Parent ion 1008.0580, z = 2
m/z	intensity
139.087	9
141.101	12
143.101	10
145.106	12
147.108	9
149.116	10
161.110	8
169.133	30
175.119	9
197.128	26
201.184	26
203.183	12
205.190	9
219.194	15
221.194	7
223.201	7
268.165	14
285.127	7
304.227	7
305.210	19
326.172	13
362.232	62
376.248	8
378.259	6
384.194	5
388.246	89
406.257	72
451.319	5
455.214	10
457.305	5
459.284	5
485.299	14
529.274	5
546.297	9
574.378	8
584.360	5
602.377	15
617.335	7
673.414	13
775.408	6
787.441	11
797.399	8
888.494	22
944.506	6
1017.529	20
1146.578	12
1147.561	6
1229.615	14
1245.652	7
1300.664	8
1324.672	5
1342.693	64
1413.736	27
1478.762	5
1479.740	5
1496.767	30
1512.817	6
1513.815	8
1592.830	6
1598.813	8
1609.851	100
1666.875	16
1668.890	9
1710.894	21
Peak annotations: 169.133 [internal-PV-CO], 197.128 [internal-PV], 268.165 [internal-PVA], 305.210 [tag ion], 326.172 [internal-PVE], 378.259 [a1+], 406.257 [b1+], 455.214 [internal-PVEE], 485.299 [b2-H2O+], 529.274 [y6-NH3+], 546.297 [y6+], 574.378 [a3+], 584.360 [b3-H2O+], 602.377 [b3+], 617.335 [y7+], 673.414 [b4+], 787.441 [y9+], 888.494 [y10+], 1017.529 [y11+], 1146.578 [y12+], 1245.652 [y13+], 1324.672 [y14-H2O+], 1342.693 [y14+], 1413.736 [y15+], 1512.817 [y16+], 1513.815 [y16+ isotope], 1592.830 [y17-NH3+], 1609.851 [y17+]
Best hit: [iTRAQ8plex]-TPVAPVEETGLAGSGGRL (0.99)
Intensity explained: 53%
Cleavages seen: 11 of 17
Cleavage: one end was not made by the enzyme
Order not shown by the fragments: G10-L11, G13-L18

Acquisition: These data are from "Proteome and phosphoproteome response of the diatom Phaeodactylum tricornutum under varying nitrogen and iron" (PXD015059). Sample: Phaeodactylum tricornutum. Sample conditions: material: cells. Proteins were digested with trypsin. The data come from LTQ Orbitrap Velos.